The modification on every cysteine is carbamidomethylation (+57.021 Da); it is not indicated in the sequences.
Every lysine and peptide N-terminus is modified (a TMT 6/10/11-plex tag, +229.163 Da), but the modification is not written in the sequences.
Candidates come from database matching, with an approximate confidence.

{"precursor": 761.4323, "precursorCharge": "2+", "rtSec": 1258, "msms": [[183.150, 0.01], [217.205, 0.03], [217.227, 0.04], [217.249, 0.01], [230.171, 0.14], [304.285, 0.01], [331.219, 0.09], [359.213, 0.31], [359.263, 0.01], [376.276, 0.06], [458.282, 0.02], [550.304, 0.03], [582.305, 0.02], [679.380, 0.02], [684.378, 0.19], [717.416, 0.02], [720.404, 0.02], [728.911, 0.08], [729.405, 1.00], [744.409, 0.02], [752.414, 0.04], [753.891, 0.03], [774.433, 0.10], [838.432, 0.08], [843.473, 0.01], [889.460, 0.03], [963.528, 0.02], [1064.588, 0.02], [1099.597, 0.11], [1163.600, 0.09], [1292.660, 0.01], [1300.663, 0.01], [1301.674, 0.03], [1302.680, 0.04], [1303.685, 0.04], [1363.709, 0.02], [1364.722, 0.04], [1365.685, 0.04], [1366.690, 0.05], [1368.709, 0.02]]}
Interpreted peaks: y1 (376.28), y4 (679.38), y8 (963.53), y9 (1064.59), b1 (359.21), b2 (458.28), b6 (744.41), b7 (843.47), a1 (331.22), p-H2O(2+) (752.41), whole tag (230.17)
Sequence: EVTGGAVSSEK
Match probability: 99%
Lower-ranked matches: n/a
PTMs: only the fixed ones
Elemental formula: C59[13C]8H114N14[15N]2O23
Theoretical neutral mass: 1520.8452 Da
Precursor mass error: +3.2 ppm
Bonds covered: 6 of 10
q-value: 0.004
Taxon: Rattus norvegicus
Precursor neutral mass: 1520.850 Da
Stretches of unproven order: G4-A6, S8-E10

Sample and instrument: Species sampled: Rattus norvegicus. Enzyme: trypsin. The measurements used Q Exactive HF as the mass spectrometer and HCD for fragmentation.